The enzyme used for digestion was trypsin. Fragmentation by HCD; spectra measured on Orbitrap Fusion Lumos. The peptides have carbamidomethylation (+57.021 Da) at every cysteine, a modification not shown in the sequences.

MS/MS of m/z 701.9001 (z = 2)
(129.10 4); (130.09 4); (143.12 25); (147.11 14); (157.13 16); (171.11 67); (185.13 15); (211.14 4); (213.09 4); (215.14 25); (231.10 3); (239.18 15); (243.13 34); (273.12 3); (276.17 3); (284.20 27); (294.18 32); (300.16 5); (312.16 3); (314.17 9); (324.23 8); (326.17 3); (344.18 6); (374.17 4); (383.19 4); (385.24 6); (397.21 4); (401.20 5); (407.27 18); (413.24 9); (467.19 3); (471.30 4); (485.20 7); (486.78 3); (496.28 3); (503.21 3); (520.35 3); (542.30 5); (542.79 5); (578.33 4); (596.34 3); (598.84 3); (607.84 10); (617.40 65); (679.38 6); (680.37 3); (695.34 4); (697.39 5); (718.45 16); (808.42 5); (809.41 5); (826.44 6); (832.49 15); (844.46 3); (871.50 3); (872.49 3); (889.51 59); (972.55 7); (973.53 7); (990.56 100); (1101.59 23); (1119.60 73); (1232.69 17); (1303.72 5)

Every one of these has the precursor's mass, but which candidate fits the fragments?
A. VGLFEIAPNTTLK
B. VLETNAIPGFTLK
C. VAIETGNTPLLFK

VAIETGNTPLLFK, choice C. Series b and y, matched ions: 2 for A, 2 for B and 15 for C.

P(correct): 0.99
Matched peaks: [(129.10, "y1-H2O"), (130.09, "y1-NH3"), (143.12, "a2"), (147.11, "y1"), (157.13, "int(AI-CO)"), (171.11, "b2"), (185.13, "int(AI)"), (211.14, "int(PL)"), (213.09, "int(ET-H2O)"), (215.14, "int(IE-CO)"), (231.10, "int(ET)"), (243.13, "int(IE)"), (273.12, "int(TGN)"), (276.17, "y2-H2O"), (284.20, "b3"), (294.18, "y2"), (314.17, "int(AIE)"), (324.23, "int(PLL)"), (326.17, "int(IET-H2O)"), (344.18, "int(IET)"), (374.17, "int(TGNT)"), (385.24, "a4"), (401.20, "int(IETG)"), (407.27, "y3"), (413.24, "b4"), (471.30, "int(PLLF)"), (486.78, "y9-H2O++"), (496.28, "b5-H2O"), (520.35, "y4"), (607.84, "y11-H2O++"), (617.40, "y5"), (718.45, "y6"), (832.49, "y7"), (871.50, "y8-H2O"), (872.49, "y8-NH3"), (889.51, "y8"), (972.55, "y9-H2O"), (973.53, "y9-NH3"), (990.56, "y9"), (1101.59, "y10-H2O"), (1119.60, "y10"), (1232.69, "y11"), (1303.72, "y12")]